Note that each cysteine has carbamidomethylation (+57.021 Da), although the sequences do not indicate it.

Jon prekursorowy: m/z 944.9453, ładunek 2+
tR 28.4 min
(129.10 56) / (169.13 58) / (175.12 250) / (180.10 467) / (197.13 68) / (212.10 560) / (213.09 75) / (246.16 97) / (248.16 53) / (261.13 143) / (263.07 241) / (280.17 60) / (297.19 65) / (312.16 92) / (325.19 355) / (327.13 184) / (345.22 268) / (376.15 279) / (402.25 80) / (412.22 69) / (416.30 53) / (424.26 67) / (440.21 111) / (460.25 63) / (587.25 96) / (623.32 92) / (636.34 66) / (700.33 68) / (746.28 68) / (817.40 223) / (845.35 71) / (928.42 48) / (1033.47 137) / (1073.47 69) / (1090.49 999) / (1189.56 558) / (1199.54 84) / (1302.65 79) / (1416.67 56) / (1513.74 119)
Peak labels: 402.25 -> y4, 817.40 -> y7, 1033.47 -> y9, 1090.49 -> y10, 1189.56 -> y11, 1302.65 -> y12, 1513.74 -> y14, 261.13 -> b2, 376.15 -> b3, 587.25 -> b5, 700.33 -> b6, 928.42 -> y8-H2O, 1073.47 -> y10-NH3, 197.13 -> b2-CH4SO, 312.16 -> b3-CH4SO, 636.34 -> b6-CH4SO, 212.10 -> int PN, 213.09 -> int DP, 263.07 -> int M(ox)D, 325.19 -> int PNI, 327.13 -> int DPN, 424.26 -> int PNIV, 440.21 -> int DPNI
Top candidate: IM(ox)DPNIVGSEHYDVARG (very strong, 99%)
PTMs: oxidation on M2
Mass error: -1.3 ppm
Bond coverage: 8 of 16
Protein match: ATP synthase F(1) complex subunit beta, mitochondrial (ATP5F1B, P06576)
Location: 407-423
Organism: Homo sapiens
Stretches of unproven order: I1-M2, P4-N5, S9-E10, H11-D13, V14-G17

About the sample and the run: The material is from Homo sapiens. Sample details: clinical group: histologically normal; time: adult; material: CD4+ T cells; extract: SDS-PAGE gel protein fractionation; method: gel fractionation, LTQ Orbitrap Velos; fraction: 28. Ions fragmented via HCD.